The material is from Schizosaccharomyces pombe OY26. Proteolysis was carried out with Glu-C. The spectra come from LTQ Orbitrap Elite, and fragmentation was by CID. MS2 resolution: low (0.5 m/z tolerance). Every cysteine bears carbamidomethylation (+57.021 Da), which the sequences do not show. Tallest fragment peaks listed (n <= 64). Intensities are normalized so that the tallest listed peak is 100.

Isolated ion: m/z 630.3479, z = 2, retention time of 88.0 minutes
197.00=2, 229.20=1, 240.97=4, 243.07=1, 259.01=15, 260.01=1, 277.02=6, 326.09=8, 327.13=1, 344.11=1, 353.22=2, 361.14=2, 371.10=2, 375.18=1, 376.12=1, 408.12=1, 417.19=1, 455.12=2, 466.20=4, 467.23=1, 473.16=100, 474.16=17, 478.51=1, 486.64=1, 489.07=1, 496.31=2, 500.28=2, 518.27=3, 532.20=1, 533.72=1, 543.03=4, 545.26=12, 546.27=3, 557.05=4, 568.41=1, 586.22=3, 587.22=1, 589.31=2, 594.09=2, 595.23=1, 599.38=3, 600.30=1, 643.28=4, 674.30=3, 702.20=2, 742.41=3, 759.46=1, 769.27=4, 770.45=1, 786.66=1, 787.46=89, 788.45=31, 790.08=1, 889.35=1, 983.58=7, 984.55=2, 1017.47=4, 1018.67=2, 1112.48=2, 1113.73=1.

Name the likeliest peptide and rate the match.
1) LEKFVGIPVEE - 99%

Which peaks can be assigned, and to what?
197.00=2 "n/a", 229.20=1 "n/a", 240.97=4 "n/a", 243.07=1 "n/a", 259.01=15 "y2-H2O+", 260.01=1 "n/a", 277.02=6 "y2+", 326.09=8 "n/a", 327.13=1 "n/a", 344.11=1 "n/a", 353.22=2 "n/a", 361.14=2 "n/a", 371.10=2 "n/a", 375.18=1 "n/a", 376.12=1 "n/a", 408.12=1 "n/a", 417.19=1 "n/a", 455.12=2 "y4-H2O+", 466.20=4 "n/a", 467.23=1 "n/a", 473.16=100 "y4+", 474.16=17 "y4+ isotope", 478.51=1 "n/a", 486.64=1 "n/a", 489.07=1 "n/a", 496.31=2 "n/a", 500.28=2 "n/a", 518.27=3 "b4+", 532.20=1 "n/a", 533.72=1 "n/a", 543.03=4 "n/a", 545.26=12 "n/a", 546.27=3 "n/a", 557.05=4 "n/a", 568.41=1 "n/a", 586.22=3 "y5+", 587.22=1 "y5+ isotope", 589.31=2 "n/a", 594.09=2 "n/a", 595.23=1 "n/a", 599.38=3 "b5-H2O+", 600.30=1 "n/a", 643.28=4 "y6+", 674.30=3 "b6+", 702.20=2 "n/a", 742.41=3 "y7+", 759.46=1 "n/a", 769.27=4 "b7-H2O+", 770.45=1 "n/a", 786.66=1 "n/a", 787.46=89 "b7+", 788.45=31 "b7+ isotope", 790.08=1 "n/a", 889.35=1 "n/a", 983.58=7 "b9+", 984.55=2 "b9+ isotope", 1017.47=4 "y9+", 1018.67=2 "y9+ isotope", 1112.48=2 "b10+", 1113.73=1 "n/a".

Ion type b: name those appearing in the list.
b4, b6, b7, b9 and b10.

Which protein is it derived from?
Dihydrofolate reductase (dfr1, P36591), residues 415 to 425.